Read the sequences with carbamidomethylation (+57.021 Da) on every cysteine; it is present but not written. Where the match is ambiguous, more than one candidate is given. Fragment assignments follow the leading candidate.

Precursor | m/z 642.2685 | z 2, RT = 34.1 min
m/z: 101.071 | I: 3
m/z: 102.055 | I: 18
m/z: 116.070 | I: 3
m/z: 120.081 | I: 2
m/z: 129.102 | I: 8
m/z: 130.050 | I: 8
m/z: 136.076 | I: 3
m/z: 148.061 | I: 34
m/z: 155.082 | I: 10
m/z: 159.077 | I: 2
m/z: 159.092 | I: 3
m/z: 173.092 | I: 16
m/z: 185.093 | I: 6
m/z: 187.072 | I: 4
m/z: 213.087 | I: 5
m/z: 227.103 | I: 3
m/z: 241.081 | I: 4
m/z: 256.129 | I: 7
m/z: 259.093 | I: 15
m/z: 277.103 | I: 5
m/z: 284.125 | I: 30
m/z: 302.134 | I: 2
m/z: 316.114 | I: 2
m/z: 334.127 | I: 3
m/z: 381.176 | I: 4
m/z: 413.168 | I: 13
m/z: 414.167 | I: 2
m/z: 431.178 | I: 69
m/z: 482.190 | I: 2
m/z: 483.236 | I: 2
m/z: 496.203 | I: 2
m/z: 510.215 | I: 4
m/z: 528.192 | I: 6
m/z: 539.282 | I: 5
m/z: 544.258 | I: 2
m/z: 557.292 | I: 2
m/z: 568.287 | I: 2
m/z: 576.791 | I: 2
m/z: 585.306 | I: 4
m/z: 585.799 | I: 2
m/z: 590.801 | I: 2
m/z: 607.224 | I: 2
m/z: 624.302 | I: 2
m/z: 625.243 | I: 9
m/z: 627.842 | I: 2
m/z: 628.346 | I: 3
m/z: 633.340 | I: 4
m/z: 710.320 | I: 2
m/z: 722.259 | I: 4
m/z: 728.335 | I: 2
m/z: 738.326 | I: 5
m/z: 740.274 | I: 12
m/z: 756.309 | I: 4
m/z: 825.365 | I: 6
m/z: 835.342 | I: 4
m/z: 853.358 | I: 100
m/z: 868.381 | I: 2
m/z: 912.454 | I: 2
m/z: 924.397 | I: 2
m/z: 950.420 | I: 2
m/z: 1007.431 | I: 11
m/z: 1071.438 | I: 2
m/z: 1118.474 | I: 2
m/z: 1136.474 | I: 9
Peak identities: 148.061 [y1 +E], 277.103 [y2 +E], 334.127 [y3 +G], 431.178 [y4 +P], 544.258 [y5 +L], 1071.438 [y10], 213.087 [b2 +DP], 496.203 [b5 +PGE], 625.243 [b6 +E], 740.274 [b7 +D], 853.358 [b8 +L], 950.420 [b9 +P], 1007.431 [b10 +G], 1136.474 [b11 +E], 130.050 [y1-H2O], 259.093 [y2-H2O], 316.114 [y3-H2O], 413.168 [y4-H2O], 722.259 [b7-H2O], 835.342 [b8-H2O], 1118.474 [b11-H2O], 185.093 [a2], 825.365 [a8], 155.082 [internal-PG], 159.077 [internal-GE-CO], 187.072 [internal-GE], 284.125 [internal-PGE], 381.176 [internal-PPGE], 528.192 [internal-PGEED], 102.055 [E immonium]
Peptide candidates:
1. DPPGEEDLPGEE 99%
PTMs: none
Chemical formula: C53H78N12O25
Precursor mass error: +1.8 ppm
Matched intensity: 78%
Measured neutral mass: 1282.522 Da
Order taken from the database: D1-P2, P3-E5

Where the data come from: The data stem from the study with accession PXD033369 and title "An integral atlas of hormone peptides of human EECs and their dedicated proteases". The sample was taken from Homo sapiens. Recorded for this sample: genotype: wild type. These are peptides measured without any protease digest. Acquired on Orbitrap Exploris 480.